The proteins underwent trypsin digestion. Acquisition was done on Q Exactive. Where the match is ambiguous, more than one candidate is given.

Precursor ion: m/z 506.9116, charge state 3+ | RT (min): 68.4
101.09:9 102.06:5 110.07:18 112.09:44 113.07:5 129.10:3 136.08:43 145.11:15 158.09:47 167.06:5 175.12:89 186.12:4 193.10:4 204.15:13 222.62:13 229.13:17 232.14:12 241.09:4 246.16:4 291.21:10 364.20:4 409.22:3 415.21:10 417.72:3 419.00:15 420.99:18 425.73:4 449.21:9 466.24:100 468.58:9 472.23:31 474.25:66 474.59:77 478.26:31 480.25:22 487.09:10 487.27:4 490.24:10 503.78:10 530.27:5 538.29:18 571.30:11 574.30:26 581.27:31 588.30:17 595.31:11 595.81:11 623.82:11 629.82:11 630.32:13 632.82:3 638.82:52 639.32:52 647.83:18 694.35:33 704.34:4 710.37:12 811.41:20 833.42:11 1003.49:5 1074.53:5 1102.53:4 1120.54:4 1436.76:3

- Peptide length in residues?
  Peptide length = 12 residues.

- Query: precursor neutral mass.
  1517.713 Da, calculated as (m/z − 1.00728) × 3.

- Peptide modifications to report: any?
  Yes. To report: an iTRAQ 4-plex tag on the N-terminus and phosphorylation on S3.

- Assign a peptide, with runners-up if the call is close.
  {"[+144.1021]-SNS[+79.9663]GVRLDGYAR": "secure"}

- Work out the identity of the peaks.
  175.12  y1
246.16  y2
409.22  y3
466.24  y4
581.27  y5
694.35  y6
425.73  y7++
503.78  y9++
232.14  b1
158.09  y1-NH3
229.13  y2-NH3
449.21  y4-NH3
833.42  y7-NH3
538.29  y10-H3PO4++
595.31  y11-H3PO4++
415.21  b3-H3PO4
472.23  b4-H3PO4
571.30  b5-H3PO4
364.20  b6-H3PO4++
478.26  b8-H3PO4++
588.30  b10-H3PO4++
623.82  b11-H3PO4++
204.15  a1
474.25  p-H3PO4+++
112.09  Imm-R-NH3
136.08  Imm-Y
145.11  cleaved tag
474.59  p-H3PO4+++ iso1
595.81  y11-H3PO4++ iso1

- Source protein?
  Phosphorylase b kinase regulatory subunit alpha, skeletal muscle isoform (Phka1, P18826), residues 5 to 16; number of other genes with the same peptide: 1.

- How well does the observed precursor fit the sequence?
  Compared with the calculated m/z (506.9109), the error amounts to +1.3 ppm.

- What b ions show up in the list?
  b1.